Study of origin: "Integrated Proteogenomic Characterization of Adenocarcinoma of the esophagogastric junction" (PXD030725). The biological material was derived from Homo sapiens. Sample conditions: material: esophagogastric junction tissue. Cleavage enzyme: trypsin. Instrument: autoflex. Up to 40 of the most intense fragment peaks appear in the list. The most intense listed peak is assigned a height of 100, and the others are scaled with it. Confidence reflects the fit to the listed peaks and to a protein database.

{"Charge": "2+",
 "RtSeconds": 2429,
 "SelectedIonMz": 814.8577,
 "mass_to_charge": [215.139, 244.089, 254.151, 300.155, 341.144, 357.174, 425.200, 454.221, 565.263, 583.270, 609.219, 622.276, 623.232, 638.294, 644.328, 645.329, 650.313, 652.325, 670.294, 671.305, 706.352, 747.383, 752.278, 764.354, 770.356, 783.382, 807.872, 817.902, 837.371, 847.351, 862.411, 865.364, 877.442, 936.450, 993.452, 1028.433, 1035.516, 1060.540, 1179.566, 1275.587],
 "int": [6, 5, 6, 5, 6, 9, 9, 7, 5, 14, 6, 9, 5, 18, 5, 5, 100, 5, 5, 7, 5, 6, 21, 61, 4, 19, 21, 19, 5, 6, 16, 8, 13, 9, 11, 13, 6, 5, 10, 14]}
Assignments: y5 = 650.31, y6 = 764.35, b7 = 752.28, b6-H2O = 583.27, y7 = 877.44, y8 = 1028.43, y3 = 425.20, b8 = 865.36, int. PQD = 341.14, b8-H2O = 847.35, a2 = 215.14, b3 = 300.16, a8 = 837.37
Best candidate: ELGATEC[Trioxidation]INPQDYK (40%)
Measured neutral mass: 1627.701 Da